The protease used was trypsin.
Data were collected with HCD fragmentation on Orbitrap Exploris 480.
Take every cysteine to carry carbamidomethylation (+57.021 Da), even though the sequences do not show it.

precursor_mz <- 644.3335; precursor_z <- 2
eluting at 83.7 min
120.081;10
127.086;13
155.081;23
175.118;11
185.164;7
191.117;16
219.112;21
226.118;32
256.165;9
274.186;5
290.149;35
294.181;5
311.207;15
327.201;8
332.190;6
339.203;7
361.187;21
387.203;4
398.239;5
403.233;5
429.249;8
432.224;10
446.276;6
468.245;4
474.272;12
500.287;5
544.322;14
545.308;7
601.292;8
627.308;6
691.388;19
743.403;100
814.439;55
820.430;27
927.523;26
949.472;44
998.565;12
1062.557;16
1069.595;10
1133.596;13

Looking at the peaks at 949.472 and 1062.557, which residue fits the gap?
It works out to 113.085, which fits leucine or isoleucine (L/I) (residue mass 113.084).

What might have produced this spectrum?
GPALEEFGQAIR
Probability correct: 90%

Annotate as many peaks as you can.
  175.12 y1
  544.32 y5
  691.39 y6
  820.43 y7
  949.47 y8
  1062.56 y9
  1133.60 y10
  155.08 b2
  226.12 b3
  339.20 b4
  468.25 b5
  127.09 a2
  311.21 a4
  120.08 immonium F
Looks chimeric with: AFAALAPSGVEVR/2 at m/z 644.36, with b2 219.11, y2 274.19, b3 290.15, b4 361.19, b5 474.27, b6 545.31, y7 743.40, y8 814.44, y9 927.52, y10 998.57, y11 1069.60